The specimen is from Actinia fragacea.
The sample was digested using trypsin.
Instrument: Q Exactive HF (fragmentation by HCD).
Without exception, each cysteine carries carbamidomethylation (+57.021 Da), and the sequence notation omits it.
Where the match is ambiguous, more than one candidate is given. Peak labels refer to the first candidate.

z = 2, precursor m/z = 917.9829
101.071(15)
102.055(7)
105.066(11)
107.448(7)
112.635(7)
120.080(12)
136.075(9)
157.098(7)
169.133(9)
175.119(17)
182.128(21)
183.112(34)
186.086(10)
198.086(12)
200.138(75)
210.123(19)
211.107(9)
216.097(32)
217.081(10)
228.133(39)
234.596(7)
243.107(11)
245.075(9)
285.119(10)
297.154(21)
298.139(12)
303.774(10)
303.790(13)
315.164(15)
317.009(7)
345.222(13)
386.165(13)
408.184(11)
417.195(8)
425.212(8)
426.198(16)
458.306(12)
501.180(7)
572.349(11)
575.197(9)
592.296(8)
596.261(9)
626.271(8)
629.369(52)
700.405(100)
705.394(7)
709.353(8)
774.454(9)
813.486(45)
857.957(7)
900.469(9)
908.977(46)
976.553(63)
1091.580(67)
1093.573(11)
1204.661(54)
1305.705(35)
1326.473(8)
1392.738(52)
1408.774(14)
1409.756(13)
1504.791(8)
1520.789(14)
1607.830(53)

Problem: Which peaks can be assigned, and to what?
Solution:
101.071 a1
136.075 immonium Y
175.119 y1
198.086 internal SQ-H2O
200.138 a2
210.123 b2-H2O
211.107 b2-NH3
216.097 internal SQ
228.133 b2
243.107 internal AGN
297.154 b3-H2O
298.139 b3-NH3
315.164 b3
345.222 y3
417.195 internal STLD
425.212 b4-H2O
426.198 b4-NH3
458.306 y4
572.349 y5
629.369 y6
700.405 y7
813.486 y8
908.977 prec-H2O 2+
976.553 y9
1091.580 y10
1204.661 y11
1305.705 y12
1392.738 y13
1520.789 y14
1607.830 y15

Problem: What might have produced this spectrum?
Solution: QVSQSTLDYIAGNLGLR (confidence 99%)